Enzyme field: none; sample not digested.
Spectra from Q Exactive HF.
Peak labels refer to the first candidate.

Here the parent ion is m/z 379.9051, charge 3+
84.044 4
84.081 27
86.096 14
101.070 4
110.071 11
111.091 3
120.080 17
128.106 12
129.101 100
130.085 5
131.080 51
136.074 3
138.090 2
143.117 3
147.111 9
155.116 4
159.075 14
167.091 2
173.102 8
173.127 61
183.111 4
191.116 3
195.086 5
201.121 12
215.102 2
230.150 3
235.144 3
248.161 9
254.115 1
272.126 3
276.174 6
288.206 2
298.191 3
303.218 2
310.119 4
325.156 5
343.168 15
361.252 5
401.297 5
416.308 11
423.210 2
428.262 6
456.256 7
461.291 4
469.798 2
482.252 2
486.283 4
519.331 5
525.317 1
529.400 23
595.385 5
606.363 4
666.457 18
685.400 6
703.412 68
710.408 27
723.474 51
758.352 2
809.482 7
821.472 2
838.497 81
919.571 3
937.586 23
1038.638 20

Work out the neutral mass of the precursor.
1136.693 Da, calculated as (m/z − 1.00728) × 3.

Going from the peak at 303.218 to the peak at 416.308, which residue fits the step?
Observed difference: 113.090. Matching residue: leucine or isoleucine (L/I). Residue mass: 113.084.

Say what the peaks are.
147.11 (y1), 303.22 (y2), 416.31 (y3), 529.40 (y4), 666.46 (y5), 723.47 (y6), 838.50 (y7), 937.59 (y8), 1038.64 (y9), 201.12 (b2), 130.09 (y1-NH3), 821.47 (y7-NH3), 919.57 (y8-H2O), 183.11 (b2-H2O), 173.13 (a2), 272.13 (int VDG), 310.12 (int DGH), 423.21 (int DGHL), 84.08 (immonium K-NH3), 86.10 (immonium L/I), 110.07 (immonium H)

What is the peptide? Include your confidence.
- VTVDGHLIRK (prob. 99%)

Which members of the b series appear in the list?
b2.